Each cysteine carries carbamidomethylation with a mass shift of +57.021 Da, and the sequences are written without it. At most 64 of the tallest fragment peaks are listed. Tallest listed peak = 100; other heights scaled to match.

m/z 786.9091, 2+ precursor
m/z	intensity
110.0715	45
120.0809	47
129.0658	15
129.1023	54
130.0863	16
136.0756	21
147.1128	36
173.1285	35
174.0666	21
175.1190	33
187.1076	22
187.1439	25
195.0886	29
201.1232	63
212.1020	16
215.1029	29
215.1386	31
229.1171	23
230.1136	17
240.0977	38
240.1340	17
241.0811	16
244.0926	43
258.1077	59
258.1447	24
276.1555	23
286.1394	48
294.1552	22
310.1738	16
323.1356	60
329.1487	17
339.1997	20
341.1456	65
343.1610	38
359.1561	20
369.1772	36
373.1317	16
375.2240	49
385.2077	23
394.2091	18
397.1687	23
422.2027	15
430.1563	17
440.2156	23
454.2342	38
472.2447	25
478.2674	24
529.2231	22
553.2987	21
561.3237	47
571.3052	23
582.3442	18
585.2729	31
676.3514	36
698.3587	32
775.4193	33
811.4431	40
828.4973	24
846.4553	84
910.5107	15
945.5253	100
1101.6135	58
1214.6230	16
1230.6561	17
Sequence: VDQEGVVAVDSVVEK, probability 99%
Elemental formula: C67H113N17O26; Calculated monoisotopic mass: 1571.8043 Da; Precursor mass error: -0.4 ppm; Bonds covered: 12 of 14; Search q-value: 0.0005; Measured neutral mass: 1571.804 Da; Residues the ladder does not order: V1-D2, S11-V12
Peaks accounted for:
| m/z | ion |
|---|---|
| 129.1023 | y1-H2O+ |
| 130.0863 | y1-NH3+ |
| 147.1128 | y1+ |
| 187.1076 | a2+ |
| 215.1029 | b2+ |
| 258.1447 | y2-H2O+ |
| 276.1555 | y2+ |
| 286.1394 | internal-EGV |
| 343.1610 | b3+ |
| 375.2240 | y3+ |
| 385.2077 | internal-EGVV |
| 430.1563 | internal-DQEG |
| 529.2231 | b5+ |
| 561.3237 | y5+ |
| 676.3514 | y6+ |
| 775.4193 | y7+ |
| 846.4553 | y8+ |
| 945.5253 | y9+ |
| 1101.6135 | y11+ |
| 1230.6561 | y12+ |

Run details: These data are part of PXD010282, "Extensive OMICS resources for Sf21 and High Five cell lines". Organisms in this study: Spodoptera frugiperda and Trichoplusia ni. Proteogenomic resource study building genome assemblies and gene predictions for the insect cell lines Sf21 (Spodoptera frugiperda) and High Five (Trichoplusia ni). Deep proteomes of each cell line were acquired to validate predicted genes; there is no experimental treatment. Experimental condition: strain: Sf21; material: cells; extract: tryptic peptides, high pH reversed-phase prefractionated; method: MaxQuant Andromeda peak list, HCD FTMS. The protease here was trypsin. Note that fragments of known charge are reported as if singly charged.